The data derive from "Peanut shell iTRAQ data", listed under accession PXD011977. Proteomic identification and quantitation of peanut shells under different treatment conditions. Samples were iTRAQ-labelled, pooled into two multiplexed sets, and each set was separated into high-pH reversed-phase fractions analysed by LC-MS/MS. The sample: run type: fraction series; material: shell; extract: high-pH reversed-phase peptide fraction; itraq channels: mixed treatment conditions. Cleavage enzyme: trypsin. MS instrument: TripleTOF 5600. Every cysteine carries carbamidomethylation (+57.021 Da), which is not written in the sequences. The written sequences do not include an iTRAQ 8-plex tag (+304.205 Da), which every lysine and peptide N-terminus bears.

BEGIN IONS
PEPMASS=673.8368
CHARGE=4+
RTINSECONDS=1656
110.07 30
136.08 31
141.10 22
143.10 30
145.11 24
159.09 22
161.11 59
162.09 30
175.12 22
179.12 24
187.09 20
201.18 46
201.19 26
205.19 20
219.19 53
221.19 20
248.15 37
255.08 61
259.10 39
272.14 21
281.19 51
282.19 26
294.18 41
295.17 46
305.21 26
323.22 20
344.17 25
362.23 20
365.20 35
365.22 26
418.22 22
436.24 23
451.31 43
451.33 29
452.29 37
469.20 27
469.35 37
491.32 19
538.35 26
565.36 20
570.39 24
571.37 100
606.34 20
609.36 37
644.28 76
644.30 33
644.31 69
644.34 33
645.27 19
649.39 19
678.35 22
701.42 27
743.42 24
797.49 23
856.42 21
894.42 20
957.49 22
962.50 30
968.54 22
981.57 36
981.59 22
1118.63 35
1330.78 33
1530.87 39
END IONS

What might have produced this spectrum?
GILQHHQVIAEFEEIPEENR, 0.99

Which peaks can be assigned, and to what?
1530.87 b11; 609.36 b8^2+; 1118.63 b7; 644.30 y5; 1330.78 b9; 110.07 imm H; 701.42 b10^2+; 305.21 intact tag; 570.39 b3-H2O; 175.12 y1; 418.22 y3; 968.54 b14^2+; 272.14 y2-NH3; 362.23 b1